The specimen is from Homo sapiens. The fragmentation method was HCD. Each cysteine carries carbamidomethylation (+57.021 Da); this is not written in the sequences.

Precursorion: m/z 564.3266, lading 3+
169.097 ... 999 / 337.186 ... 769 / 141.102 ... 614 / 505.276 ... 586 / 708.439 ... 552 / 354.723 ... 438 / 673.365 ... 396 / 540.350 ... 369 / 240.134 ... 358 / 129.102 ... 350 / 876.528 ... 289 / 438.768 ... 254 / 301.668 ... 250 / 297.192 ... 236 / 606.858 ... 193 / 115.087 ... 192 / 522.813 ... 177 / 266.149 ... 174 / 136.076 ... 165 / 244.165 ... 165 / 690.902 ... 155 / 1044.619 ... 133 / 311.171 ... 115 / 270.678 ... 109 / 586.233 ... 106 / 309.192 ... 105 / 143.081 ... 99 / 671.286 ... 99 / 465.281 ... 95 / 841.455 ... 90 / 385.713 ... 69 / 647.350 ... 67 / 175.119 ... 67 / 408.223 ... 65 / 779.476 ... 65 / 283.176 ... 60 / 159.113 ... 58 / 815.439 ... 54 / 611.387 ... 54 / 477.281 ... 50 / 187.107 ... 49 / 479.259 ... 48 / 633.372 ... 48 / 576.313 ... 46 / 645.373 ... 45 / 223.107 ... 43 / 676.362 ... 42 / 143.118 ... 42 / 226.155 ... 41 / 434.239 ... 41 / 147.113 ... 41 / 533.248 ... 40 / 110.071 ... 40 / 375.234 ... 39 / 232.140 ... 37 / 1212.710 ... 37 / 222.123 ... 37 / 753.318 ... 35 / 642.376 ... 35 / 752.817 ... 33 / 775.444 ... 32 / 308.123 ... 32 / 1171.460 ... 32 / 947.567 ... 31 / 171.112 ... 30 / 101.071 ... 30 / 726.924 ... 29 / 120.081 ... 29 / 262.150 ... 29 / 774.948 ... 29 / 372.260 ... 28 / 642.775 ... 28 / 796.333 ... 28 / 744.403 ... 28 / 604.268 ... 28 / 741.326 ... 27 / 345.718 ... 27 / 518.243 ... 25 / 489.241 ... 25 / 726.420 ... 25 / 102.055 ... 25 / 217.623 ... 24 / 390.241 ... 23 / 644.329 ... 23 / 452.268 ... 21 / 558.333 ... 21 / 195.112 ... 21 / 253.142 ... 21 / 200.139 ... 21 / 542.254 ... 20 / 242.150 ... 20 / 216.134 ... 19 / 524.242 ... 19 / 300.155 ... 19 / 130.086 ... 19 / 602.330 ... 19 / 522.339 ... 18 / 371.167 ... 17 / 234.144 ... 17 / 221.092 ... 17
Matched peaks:
int APAP 337.186
int PAPAPA 505.276
y7 708.439
y7²⁺ 354.723
y5 540.350
b3 240.134
y1-H2O 129.102
y9 876.528
y9²⁺ 438.768
int PAK 297.192
y13²⁺ 606.858
a2 115.087
y11²⁺ 522.813
int PAP 266.149
y2 244.165
y15²⁺ 690.902
y11 1044.619
b4 311.171
y5²⁺ 270.678
b2 143.081
int PAPAK 465.281
b8 647.350
b5 408.223
y8 779.476
a4 283.176
b10 815.439
y6 611.387
b6 479.259
b7 576.313
y2-H2O 226.155
int PAPAP 434.239
y1 147.113
y13 1212.710
b3-H2O 222.123
y14²⁺ 642.376
y17²⁺+i 775.444
y10 947.567
y16²⁺+i 726.924
y17²⁺ 774.948
y3 372.260
b9 744.403
y16²⁺ 726.420
y8²⁺ 390.241
y12²⁺ 558.333
y1-NH3 130.086
Leading candidate: AAPAPAPAPAPAPAPAKPK (99%)
Modified residues: none
Observed mass: 1689.958 Da
Residues the ladder does not order: P15-A16